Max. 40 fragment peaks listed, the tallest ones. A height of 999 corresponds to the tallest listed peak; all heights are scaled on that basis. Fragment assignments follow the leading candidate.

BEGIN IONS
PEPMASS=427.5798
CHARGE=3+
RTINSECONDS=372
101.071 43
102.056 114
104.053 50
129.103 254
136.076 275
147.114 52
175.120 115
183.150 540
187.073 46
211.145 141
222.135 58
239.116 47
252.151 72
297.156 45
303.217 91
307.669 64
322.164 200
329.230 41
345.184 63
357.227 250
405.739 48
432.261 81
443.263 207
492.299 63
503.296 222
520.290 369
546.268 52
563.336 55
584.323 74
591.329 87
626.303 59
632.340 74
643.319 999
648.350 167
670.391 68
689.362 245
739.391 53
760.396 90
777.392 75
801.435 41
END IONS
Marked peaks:
129.10 y1-18
443.26 y4
584.32 y11^2
670.39 y7
222.14 y4^2
739.39 b7
147.11 y1
104.05 M immonium
101.07 Q immonium
801.44 y8
Ranked matches:
- LKTHMGAVPAQK, high, 90%
Chemical formula: C56H97N17O15S
Explained intensity: 16%
Protein's organism: Acididesulfobacillus acetoxydans
Residues the ladder does not order: K2-H4, G6-A7, P9-Q11

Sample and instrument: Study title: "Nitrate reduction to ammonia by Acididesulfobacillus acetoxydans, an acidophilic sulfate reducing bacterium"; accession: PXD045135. The sample derives from Acididesulfobacillus acetoxydans. Enzyme: trypsin. Precursors were fragmented using HCD; instrument: Orbitrap Exploris 480.